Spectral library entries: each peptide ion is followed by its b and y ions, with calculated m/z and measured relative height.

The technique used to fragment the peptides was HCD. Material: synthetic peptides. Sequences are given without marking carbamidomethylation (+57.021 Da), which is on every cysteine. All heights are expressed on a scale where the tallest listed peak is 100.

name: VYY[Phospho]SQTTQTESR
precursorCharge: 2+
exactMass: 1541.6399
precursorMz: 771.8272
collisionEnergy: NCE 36
n	M/Z	Relative	Ion
1	175.119	27	y(1)
2	262.151	32	y(2)
3	263.139	39	b(2)
4	391.194	10	y(3)
5	492.241	13	y(4)
6	506.169	49	b(3)
7	620.300	29	y(5)
8	721.348	52	y(6)
9	822.395	70	y(7)
10	950.454	33	y(8)
11	1037.486	100	y(9)
12	1280.516	48	y(10)

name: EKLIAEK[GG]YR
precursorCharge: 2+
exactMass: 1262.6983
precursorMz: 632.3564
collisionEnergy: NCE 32
n	M/Z	Relative	Ion
1	175.119	14	y(1)
2	258.145	14	b(2)
3	338.182	5	y(2)
4	371.229	37	b(3)
5	484.313	6	b(4)
6	567.835	8	y(8)++
7	580.320	14	y(3)
8	709.363	27	y(4)
9	780.400	100	y(5)
10	893.484	83	y(6)
11	1006.568	76	y(7)

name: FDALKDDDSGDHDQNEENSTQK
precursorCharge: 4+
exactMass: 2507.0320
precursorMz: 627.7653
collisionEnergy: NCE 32
n	M/Z	Relative	Ion
1	147.113	42	y(1)
2	263.103	100	b(2)
3	275.171	20	y(2)
4	334.140	43	b(3)
5	376.219	27	y(3)
6	447.224	8	b(4)
7	463.251	39	y(4)
8	558.561	7	b(15)+++
9	577.294	78	y(5)
10	665.287	21	y(11)++
11	682.603	32	b(18)+++
12	687.946	38	y(18)+++
13	690.346	11	b(6)
14	706.337	59	y(6)
15	716.287	15	b(13)++
16	725.640	17	y(19)+++
17	749.320	58	y(20)+++
18	751.311	11	y(13)++
19	780.316	26	b(14)++
20	787.662	74	y(21)+++
21	787.983	93	b(21)+++
22	794.827	37	y(14)++
23	805.373	8	b(7)
24	835.379	24	y(7)
25	837.337	48	b(15)++
26	852.341	41	y(15)++
27	901.859	22	b(16)++
28	909.854	34	y(16)++
29	920.400	13	b(8)
30	949.422	18	y(8)
31	966.380	10	b(17)++
32	967.368	67	y(17)++
33	1023.401	11	b(18)++
34	1031.415	21	y(18)++
35	1077.481	14	y(9)
36	1192.508	18	y(10)

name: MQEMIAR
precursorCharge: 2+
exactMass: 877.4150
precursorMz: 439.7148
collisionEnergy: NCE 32
n	M/Z	Relative	Ion
1	175.119	27	y(1)
2	245.644	1	y(4)++
3	246.156	17	y(2)
4	260.106	19	b(2)
5	359.240	16	y(3)
6	389.149	7	b(3)
7	490.281	37	y(4)
8	619.323	100	y(5)
9	747.382	38	y(6)

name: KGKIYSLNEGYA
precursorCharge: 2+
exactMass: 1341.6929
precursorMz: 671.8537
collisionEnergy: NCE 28
n	M/Z	Relative	Ion
1	186.124	7	b(2)
2	253.118	76	y(2)
3	310.140	15	y(3)
4	314.219	14	b(3)
5	395.745	2	b(7)++
6	427.303	25	b(4)
7	439.182	8	y(4)
8	452.766	5	b(8)++
9	517.287	22	b(9)++
10	545.798	92	b(10)++
11	553.225	6	y(5)
12	590.366	30	b(5)
13	627.330	52	b(11)++
14	677.398	14	b(6)
15	753.341	4	y(7)
16	790.482	31	b(7)
17	904.525	27	b(8)
18	916.405	4	y(8)
19	1033.568	32	b(9)
20	1090.589	100	b(10)
21	1214.605	6	y(11)
22	1253.652	4	b(11)